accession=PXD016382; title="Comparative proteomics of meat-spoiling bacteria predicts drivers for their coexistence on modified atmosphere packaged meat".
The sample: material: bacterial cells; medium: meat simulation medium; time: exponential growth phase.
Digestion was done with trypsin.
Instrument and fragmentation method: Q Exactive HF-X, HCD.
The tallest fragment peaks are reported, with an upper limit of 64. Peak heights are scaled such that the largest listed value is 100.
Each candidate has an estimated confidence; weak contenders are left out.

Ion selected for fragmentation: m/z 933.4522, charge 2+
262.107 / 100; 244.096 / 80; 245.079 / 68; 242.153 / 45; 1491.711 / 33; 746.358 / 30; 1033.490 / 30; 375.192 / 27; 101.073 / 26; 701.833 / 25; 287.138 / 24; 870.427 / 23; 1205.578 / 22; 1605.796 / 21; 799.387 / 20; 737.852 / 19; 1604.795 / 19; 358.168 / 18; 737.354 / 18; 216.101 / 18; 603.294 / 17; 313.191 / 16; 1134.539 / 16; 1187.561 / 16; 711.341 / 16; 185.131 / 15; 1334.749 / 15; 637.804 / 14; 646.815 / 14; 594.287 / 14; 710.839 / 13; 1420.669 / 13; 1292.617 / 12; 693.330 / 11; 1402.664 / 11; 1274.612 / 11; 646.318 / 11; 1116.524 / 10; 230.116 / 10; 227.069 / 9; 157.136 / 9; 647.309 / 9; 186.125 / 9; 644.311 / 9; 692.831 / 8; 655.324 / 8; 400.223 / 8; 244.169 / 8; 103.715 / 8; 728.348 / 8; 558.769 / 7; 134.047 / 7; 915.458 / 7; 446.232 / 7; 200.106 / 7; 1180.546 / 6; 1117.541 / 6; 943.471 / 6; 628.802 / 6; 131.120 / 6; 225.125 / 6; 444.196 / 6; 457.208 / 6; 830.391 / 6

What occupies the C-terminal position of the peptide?
D, aspartate.

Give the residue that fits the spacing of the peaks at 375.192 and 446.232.
Observed difference: 71.040. Matching residue: alanine (A). Residue mass: 71.037.

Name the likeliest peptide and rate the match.
AGTMTTVHAYTASQALQD (near certain)

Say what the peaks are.
| m/z | ion |
|---|---|
| 101.073 | a2 |
| 134.047 | y1 |
| 157.136 | internal-AL-CO |
| 185.131 | internal-AL |
| 200.106 | internal-QA |
| 216.101 | internal-SQ |
| 230.116 | b3 |
| 242.153 | internal-LQ |
| 244.096 | y2-H2O |
| 245.079 | y2-NH3 |
| 262.107 | y2 |
| 287.138 | internal-ASQ |
| 313.191 | internal-QAL |
| 358.168 | y3-NH3 |
| 375.192 | y3 |
| 400.223 | internal-SQAL |
| 444.196 | b5-H2O |
| 446.232 | y4 |
| 558.769 | b11-H2O 2+ |
| 594.287 | b12-H2O 2+ |
| 603.294 | b12 2+ |
| 637.804 | b13-H2O 2+ |
| 644.311 | b7-H2O |
| 646.815 | b13 2+ |
| 701.833 | b14-H2O 2+ |
| 710.839 | b14 2+ |
| 711.341 | b14 2+ 13C |
| 737.354 | b15-H2O 2+ |
| 737.852 | b15-NH3 2+ |
| 746.358 | b15 2+ |
| 799.387 | b8 |
| 870.427 | b9 |
| 1033.490 | b10 |
| 1116.524 | b11-H2O |
| 1134.539 | b11 |
| 1187.561 | b12-H2O |
| 1205.578 | b12 |
| 1292.617 | b13 |
| 1402.664 | b14-H2O |
| 1420.669 | b14 |
| 1491.711 | b15 |
| 1604.795 | b16 |
| 1605.796 | b16 13C |

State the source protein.
Glyceraldehyde-3-phosphate dehydrogenase (gap, A0AB35FY40, Leuconostoc gelidum), residues 175 to 192 (other genes whose proteins hold it: 1).

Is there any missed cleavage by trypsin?
Missed sites: 0.

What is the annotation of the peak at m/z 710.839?
It is b14 2+ at m/z 710.839: the first 14 residues (AGTMTTVHAYTASQ), charge 2+.

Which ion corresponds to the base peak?
m/z 262.107 represents y2, namely the last 2 residues (QD), charge 1+.